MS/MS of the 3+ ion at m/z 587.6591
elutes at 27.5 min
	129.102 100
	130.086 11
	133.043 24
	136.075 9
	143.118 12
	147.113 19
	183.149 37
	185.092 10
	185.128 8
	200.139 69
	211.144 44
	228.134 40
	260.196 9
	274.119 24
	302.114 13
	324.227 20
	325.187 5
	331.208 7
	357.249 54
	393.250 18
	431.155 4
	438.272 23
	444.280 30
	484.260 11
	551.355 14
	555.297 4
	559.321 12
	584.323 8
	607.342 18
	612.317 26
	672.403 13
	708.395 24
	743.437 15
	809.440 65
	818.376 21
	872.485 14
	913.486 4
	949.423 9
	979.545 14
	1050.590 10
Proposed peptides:
1. [+57.0215]-VAPLLC[+57.0215]AGITTYSPLK | more likely than not, 75%
Neutral mass: 1759.955 Da
Marked peaks:
	129.102 100 (a1)
	130.086 11 (y1-17)
	133.043 24 (imm(C(cam)))
	136.075 9 (imm(Y))
	143.118 12 (n/a)
	147.113 19 (y1)
	183.149 37 (internal PL-28)
	185.092 10 (internal SP)
	185.128 8 (n/a)
	200.139 69 (a2)
	211.144 44 (internal PL)
	228.134 40 (b2)
	260.196 9 (y2)
	274.119 24 (n/a)
	302.114 13 (n/a)
	324.227 20 (internal PLL)
	325.187 5 (b3)
	331.208 7 (n/a)
	357.249 54 (y3)
	393.250 18 (n/a)
	431.155 4 (n/a)
	438.272 23 (b4)
	444.280 30 (y4)
	484.260 11 (internal PLLC[+57.0215])
	551.355 14 (b5)
	555.297 4 (internal PLLC[+57.0215]A)
	559.321 12 (n/a)
	584.323 8 (n/a)
	607.342 18 (y5)
	612.317 26 (internal PLLC[+57.0215]AG)
	672.403 13 (n/a)
	708.395 24 (y6)
	743.437 15 (n/a)
	809.440 65 (y7)
	818.376 21 (n/a)
	872.485 14 (n/a)
	913.486 4 (n/a)
	949.423 9 (n/a)
	979.545 14 (y9)
	1050.590 10 (y10)

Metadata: Experimental condition: organism: Helicobacter pylori. The peptides result from digestion with trypsin.